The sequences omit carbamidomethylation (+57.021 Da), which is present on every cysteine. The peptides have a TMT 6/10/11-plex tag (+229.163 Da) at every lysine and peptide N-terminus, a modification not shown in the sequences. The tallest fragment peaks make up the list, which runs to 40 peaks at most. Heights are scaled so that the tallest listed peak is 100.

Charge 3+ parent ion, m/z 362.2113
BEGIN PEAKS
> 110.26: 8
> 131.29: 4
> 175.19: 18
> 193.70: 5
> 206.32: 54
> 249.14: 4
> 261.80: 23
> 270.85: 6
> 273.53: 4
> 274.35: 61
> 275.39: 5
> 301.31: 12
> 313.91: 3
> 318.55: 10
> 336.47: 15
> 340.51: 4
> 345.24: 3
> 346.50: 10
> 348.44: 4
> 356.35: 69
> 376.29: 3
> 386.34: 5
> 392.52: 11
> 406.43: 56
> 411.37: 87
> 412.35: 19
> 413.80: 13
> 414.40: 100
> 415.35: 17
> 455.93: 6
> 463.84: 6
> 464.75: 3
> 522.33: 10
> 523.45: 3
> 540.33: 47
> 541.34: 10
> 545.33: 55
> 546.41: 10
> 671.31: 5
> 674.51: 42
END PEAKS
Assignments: 175.19 = y1 +R | 274.35 = y2 +V | 411.37 = y3 +H | 206.32 = y3^2 | 540.33 = y4 +E | 270.85 = y4^2 | 671.31 = y5 +M | 336.47 = y5^2 | 301.31 = b1 +A | 414.40 = b2 +I | 545.33 = b3 +M | 674.51 = b4 +E | 406.43 = b5^2 +H | 455.93 = b6^2 +V | 522.33 = y4-H2O | 261.80 = y4-H2O^2 | 386.34 = a2 | 356.35 = precursor-H2O^3 | 110.26 = immonium H | 412.35 = y3 iso1 | 415.35 = b2 iso1 | 523.45 = y4-H2O iso1 | 541.34 = y4 iso1 | 546.41 = b3 iso1
Plausible peptides:
1. AIMEHVR (prob. 0.90)
Elemental formula: C44[13C]4H82N13[15N]O12S
Monoisotopic mass: 1083.6062 Da
Precursor mass error: +5.4 ppm
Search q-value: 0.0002
Organism: Homo sapiens
Precursor neutral mass: 1083.612 Da
Order not fixed by the main ion series: none

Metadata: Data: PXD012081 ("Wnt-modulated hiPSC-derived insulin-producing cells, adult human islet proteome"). Material from Homo sapiens was analysed. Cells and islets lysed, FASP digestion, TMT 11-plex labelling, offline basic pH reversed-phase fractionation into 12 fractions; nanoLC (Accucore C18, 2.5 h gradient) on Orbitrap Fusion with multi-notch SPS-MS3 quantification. The sample: run type: fraction series; material: hiPSC-derived pancreatic endocrine cells and adult pancreatic islets (mixed in TMT pool); extract: basic pH reversed-phase peptide fraction. enzyme=trypsin. MS/MS on Orbitrap Fusion, fragmentation by CID. Fragment tolerance: 0.5 m/z.